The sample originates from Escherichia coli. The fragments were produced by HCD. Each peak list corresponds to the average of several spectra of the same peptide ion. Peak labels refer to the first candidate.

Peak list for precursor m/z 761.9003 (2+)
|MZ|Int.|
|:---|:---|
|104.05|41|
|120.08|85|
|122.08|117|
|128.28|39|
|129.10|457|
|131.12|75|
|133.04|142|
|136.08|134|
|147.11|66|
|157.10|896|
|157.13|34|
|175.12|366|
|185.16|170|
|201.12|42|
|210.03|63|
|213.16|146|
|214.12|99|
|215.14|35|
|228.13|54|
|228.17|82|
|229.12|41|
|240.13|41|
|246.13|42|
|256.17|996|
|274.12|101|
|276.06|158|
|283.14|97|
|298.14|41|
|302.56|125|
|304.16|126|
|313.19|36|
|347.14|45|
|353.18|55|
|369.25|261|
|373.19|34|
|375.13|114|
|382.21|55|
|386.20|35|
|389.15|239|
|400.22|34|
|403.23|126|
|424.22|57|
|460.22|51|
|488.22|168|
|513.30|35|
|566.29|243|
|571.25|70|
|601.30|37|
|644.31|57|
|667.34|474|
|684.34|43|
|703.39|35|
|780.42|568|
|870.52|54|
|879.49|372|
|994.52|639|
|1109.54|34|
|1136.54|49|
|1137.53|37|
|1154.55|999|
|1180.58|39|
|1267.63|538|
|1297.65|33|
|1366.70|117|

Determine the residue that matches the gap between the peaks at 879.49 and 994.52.
Taking the difference yields 115.03, in agreement with aspartate (D), residue mass 115.03.

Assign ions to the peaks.
a1	129.10
imm. C(cam)	133.04
imm. Y	136.08
b1	157.10
y1	175.12
VL-CO internal	185.16
VE-CO internal	201.12
VL internal	213.16
LT internal	215.14
a2	228.17
VE internal	229.12
LC(+57.02)-CO internal	246.13
b2	256.17
LC(+57.02) internal	274.12
C(+57.02)D internal	276.06
y2	304.16
b3	369.25
VLC(+57.02) internal	373.19
C(+57.02)DV internal	375.13
y3-NH3	386.20
LC(+57.02)D internal	389.15
y3	403.23
VLC(+57.02)D internal	488.22
y4	566.29
b5	644.31
y5	667.34
y6	780.42
y7	879.49
y8	994.52
y9-H2O	1136.54
y9-NH3	1137.53
y9	1154.55
y10	1267.63
y11	1366.70

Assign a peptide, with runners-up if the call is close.
(+43.01)-LVLC(+57.02)DVLTYVER
Confidence: 99%
Also possible: none in contention

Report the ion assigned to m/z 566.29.
The signal at m/z 566.29 corresponds to y4, namely the last 4 residues (YVER), charge 1+.

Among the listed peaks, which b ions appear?
b1, b2, b3 and b5.